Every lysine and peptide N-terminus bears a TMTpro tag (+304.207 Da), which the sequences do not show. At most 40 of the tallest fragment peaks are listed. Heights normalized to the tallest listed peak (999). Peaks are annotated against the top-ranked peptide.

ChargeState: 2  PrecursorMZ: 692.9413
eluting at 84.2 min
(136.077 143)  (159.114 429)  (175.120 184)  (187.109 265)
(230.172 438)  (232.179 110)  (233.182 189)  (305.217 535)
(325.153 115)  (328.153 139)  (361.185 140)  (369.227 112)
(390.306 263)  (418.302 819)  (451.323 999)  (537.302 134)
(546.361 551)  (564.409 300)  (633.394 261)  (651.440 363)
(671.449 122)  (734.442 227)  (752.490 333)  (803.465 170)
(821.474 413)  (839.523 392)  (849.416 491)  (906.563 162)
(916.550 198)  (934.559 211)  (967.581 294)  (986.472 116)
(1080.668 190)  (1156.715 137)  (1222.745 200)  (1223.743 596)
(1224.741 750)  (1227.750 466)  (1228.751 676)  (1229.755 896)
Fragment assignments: y1 = 451.323 | y2 = 564.409 | y3 = 651.440 | y4 = 752.490 | y5 = 839.523 | y6 = 967.581 | b1 = 418.302 | b2 = 546.361 | b3 = 633.394 | b4 = 734.442 | b5 = 821.474 | b6 = 934.559 | b5-H2O = 803.465 | b6-H2O = 916.550 | a1 = 390.306 | a6 = 906.563 | whole tag = 305.217
Proposed peptides:
#1 LQSTSIK [0.35]
#2 LQSTSLK [0.30]
#3 IQSTSIK [0.30]
I/L variants: identical fragment masses.

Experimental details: Sample origin: Mus musculus. The proteins had been digested by trypsin. Fragmentation: HCD; instrument: Orbitrap Exploris 480.